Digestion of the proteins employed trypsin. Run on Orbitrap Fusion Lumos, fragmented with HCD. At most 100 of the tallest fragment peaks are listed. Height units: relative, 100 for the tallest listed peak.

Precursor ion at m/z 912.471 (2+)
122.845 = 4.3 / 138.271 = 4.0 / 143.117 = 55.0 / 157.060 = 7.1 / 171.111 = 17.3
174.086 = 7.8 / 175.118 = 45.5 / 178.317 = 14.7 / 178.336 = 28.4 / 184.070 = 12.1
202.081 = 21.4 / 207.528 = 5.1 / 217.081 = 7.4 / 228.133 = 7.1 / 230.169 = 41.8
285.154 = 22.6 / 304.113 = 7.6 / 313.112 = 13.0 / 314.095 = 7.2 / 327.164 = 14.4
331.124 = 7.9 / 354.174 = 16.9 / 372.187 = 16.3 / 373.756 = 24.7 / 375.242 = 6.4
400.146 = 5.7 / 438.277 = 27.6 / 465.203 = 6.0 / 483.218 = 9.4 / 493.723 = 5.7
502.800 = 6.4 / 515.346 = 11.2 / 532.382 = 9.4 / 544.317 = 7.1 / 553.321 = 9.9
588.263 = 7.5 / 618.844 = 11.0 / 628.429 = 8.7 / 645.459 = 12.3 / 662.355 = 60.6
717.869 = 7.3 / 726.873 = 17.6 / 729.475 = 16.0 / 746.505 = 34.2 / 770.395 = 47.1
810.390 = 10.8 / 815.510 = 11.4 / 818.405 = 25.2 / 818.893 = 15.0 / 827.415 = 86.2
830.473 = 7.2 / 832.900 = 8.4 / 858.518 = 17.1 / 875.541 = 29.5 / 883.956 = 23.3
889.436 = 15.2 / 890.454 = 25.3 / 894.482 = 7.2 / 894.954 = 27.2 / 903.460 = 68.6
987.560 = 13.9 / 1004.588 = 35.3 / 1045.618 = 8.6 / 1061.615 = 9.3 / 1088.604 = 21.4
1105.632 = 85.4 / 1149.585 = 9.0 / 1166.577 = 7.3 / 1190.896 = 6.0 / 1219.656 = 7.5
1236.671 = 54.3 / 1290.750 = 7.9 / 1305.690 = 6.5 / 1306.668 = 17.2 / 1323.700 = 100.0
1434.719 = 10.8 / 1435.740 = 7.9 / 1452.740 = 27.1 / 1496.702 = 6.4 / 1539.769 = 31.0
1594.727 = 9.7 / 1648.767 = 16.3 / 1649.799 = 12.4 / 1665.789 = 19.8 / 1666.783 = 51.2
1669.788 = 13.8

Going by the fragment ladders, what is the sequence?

Precursor m/z 912.471 at 2+ works out to 1822.927 Da neutral mass.

y ions, from the C-terminus, starting at water plus a proton (19.018):
y1 175.118: +156.100 = R
y2 532.382: +357.264 = K(+229.16)
y3 645.459: +113.077 = L/I
y4 746.505: +101.046 = T
y5 875.541: +129.036 = E
y6 1004.588: +129.047 = E
y7 1105.632: +101.044 = T
y8 1236.671: +131.039 = M
y9 1323.700: +87.029 = S
y10 1452.740: +129.040 = E
y11 1539.769: +87.029 = S
The gap from the last y ion to the whole peptide (MH+) is 284.17, which corresponds to tentatively Q + R, order unknown

Start at 1.007 (a proton) and follow the b series from the N-terminus:
b2 171.111: +170.104 = tentatively A + V, or G + L/I, order unknown
b3 285.154: +114.043 = N
b4 372.187: +87.033 = S
b6 588.263: +216.076 = tentatively D + T, or E + S, order unknown

The steps fix (170.104 Da)NSESMTEETLK[+229.1629]R, where a mass stands for residues that they leave open. Mass does not tell L from I, so L stands for either.

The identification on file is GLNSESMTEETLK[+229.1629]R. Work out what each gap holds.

Gap 170.104 -> GL (170.106)
The whole peptide comes to 1822.930 Da, against 1822.927 measured.

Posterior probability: 99%
Ions assigned: a2 = 143.117 | b2 = 171.111 | int. NS-CO = 174.086 | y1 = 175.118 | int. NS-H2O = 184.070 | int. NS = 202.081 | int. SE = 217.081 | int. LN = 228.133 | cleaved tag = 230.169 | b3 = 285.154 | int. SES = 304.113 | int. NSE-H2O = 313.112 | int. NSE = 331.124 | b4-H2O = 354.174 | b4 = 372.187 | b5-H2O = 483.218 | y2-NH3 = 515.346 | y2 = 532.382 | y7-H2O(2+) = 544.317 | y7(2+) = 553.321 | b6 = 588.263 | y8(2+) = 618.844 | y3-NH3 = 628.429 | y3 = 645.459 | y9(2+) = 662.355 | y10-H2O(2+) = 717.869 | y10(2+) = 726.873 | y4-NH3 = 729.475 | y4 = 746.505 | y11(2+) = 770.395 | y12-H2O(2+) = 818.405 | y12-NH3(2+) = 818.893 | y12(2+) = 827.415 | y5-NH3 = 858.518 | y5 = 875.541 | y13(2+) = 883.956 | precursor-H2O(2+) = 903.460 | y6-NH3 = 987.560 | y6 = 1004.588 | y7-NH3 = 1088.604 | y7 = 1105.632 | y8-NH3 = 1219.656 | y8 = 1236.671 | y9-H2O = 1305.690 | y9-NH3 = 1306.668 | y9 = 1323.700 | y10-H2O = 1434.719 | y10-NH3 = 1435.740 | y10 = 1452.740 | y11 = 1539.769 | b13 = 1649.799